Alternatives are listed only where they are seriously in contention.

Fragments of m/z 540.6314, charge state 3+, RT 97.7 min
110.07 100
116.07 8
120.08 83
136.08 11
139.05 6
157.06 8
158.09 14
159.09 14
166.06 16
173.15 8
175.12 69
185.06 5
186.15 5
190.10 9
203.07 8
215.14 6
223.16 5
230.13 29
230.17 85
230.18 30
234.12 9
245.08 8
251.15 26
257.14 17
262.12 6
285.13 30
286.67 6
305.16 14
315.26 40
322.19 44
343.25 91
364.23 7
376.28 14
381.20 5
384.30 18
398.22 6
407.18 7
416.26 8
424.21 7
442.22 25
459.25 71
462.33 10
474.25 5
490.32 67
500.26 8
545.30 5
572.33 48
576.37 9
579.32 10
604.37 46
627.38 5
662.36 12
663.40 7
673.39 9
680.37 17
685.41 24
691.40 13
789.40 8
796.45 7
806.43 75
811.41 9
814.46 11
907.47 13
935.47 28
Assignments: immonium H at 110.07, immonium F at 120.08, y1-NH3+ at 158.09, y1+ at 175.12, int(SD-H2O) at 185.06, int(SD) at 203.07, int(IH-CO) at 223.16, y3++ at 230.13, intact tag at 230.17, int(FN-CO) at 234.12, int(DE) at 245.08, int(IH) at 251.15, int(HF-CO) at 257.14, int(FN) at 262.12, int(HF) at 285.13, y4++ at 286.67, y2-NH3+ at 305.16, a1+ at 315.26, y2+ at 322.19, b1+ at 343.25, int(LIH) at 364.23, int(IHF) at 398.22, y3-NH3+ at 442.22, y3+ at 459.25, a2+ at 462.33, b2+ at 490.32, y4+ at 572.33, a3+ at 576.37, b3+ at 604.37, a4+ at 663.40, b4-H2O+ at 673.39, y5+ at 685.41, b4+ at 691.40, b5-NH3+ at 789.40, y6-H2O+ at 796.45, b5+ at 806.43, y6+ at 814.46, a6+ at 907.47, b6+ at 935.47
Best hit: [TMT6plex]-IFNSDELIHFR 0.99
Mods: a TMT 6/10/11-plex tag on the N-terminus
Elemental formula: C72[13C]4H115N18[15N]O20
Monoisotopic mass: 1618.8670 Da
Error: +3.3 ppm
Share of listed intensity explained: 82%
Cleavages seen: 10 of 10
Protein: Midasin (MDN1, Q9NU22)
Position in protein: 209-219
Precursor neutral mass: 1618.872 Da

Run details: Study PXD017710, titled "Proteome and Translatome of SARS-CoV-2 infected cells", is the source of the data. The sample originates from Homo sapiens. Conditions of this sample: run type: fraction series; material: cells; fraction: 7. The digest was prepared with trypsin. The spectra come from Q Exactive HF, and fragmentation was by HCD.